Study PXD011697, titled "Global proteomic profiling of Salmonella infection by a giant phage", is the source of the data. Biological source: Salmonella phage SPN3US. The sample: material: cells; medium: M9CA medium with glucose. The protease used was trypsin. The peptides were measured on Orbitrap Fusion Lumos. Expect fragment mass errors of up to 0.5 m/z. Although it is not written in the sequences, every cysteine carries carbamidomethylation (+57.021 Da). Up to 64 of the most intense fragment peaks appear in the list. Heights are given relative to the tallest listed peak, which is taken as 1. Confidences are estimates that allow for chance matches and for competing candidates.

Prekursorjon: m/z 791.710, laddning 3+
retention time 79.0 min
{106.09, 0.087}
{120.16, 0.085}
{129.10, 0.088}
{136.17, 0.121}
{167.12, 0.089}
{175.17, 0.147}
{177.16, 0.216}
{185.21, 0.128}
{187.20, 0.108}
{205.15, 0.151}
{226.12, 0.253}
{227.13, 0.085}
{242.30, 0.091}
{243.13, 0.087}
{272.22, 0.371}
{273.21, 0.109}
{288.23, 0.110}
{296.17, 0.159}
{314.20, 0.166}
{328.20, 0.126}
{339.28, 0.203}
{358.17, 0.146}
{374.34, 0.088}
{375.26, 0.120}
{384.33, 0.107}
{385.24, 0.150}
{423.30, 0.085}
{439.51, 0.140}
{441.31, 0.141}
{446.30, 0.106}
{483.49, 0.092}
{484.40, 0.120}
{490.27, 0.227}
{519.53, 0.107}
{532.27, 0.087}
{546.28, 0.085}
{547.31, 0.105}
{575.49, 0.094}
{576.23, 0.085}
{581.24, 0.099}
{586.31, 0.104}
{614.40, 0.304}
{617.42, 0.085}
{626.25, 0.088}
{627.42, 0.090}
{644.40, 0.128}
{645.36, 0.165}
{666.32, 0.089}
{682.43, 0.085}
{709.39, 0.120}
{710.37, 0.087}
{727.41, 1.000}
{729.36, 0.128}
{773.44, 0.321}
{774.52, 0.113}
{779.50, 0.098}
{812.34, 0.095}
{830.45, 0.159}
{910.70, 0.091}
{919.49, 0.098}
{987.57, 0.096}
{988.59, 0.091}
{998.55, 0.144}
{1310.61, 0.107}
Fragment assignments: 106.09 is y1, 177.16 is y2, 490.27 is y5, 205.15 is b2, 614.40 is b6, 576.23 is b11++, 288.23 is y3-H2O, 375.26 is y4-H2O, 187.20 is b2-H2O or b4++, 120.16 is F immonium
Call: GFAPQLPETLPGTQTEDTPSEAS
Match probability: 0.60
Alternative assignments: none of these (prob. 0.40)